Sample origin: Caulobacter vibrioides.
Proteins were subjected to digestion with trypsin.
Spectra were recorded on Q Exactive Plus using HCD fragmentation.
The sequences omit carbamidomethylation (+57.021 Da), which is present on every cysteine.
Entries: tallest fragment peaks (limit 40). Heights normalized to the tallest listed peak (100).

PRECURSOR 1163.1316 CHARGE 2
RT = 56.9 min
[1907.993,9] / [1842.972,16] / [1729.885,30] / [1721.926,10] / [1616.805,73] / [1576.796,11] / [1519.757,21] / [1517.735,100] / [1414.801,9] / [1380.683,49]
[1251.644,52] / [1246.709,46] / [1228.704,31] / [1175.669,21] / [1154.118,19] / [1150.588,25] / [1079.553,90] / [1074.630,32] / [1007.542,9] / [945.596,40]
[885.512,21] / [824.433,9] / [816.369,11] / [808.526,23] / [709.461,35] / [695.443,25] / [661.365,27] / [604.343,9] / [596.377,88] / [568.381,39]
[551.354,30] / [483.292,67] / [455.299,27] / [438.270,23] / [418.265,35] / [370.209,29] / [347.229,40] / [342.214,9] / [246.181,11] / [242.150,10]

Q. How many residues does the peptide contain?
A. Residues: 23.

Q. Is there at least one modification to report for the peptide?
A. No.

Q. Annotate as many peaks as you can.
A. 242.150 b3; 246.181 y2; 342.214 a5; 347.229 y3; 370.209 b5; 418.265 y4; 455.299 a6; 483.292 b6; 568.381 a7; 596.377 b7; 604.343 y5; 661.365 y6; 709.461 b8; 808.526 b9; 824.433 y7; 945.596 b10; 1074.630 b11; 1079.553 y10; 1150.588 y11; 1154.118 precursor-H2O^2+; 1175.669 b12; 1228.704 b13-H2O; 1246.709 b13; 1251.644 y12; 1380.683 y13; 1414.801 b15; 1517.735 y14; 1616.805 y15; 1721.926 b18; 1729.885 y16; 1842.972 y17; 1907.993 b19

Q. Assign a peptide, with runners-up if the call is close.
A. LGAAGLLIVHETAPASYGWATVK [high, 99%]

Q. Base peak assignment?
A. The signal at m/z 1517.735 corresponds to y14, namely the last 14 residues (HETAPASYGWATVK), charge 1+.

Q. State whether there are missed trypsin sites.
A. Zero.

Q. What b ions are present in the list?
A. b3, b5, b6, b7, b8, b9, b10, b11, b12, b13, b15, b18 and b19.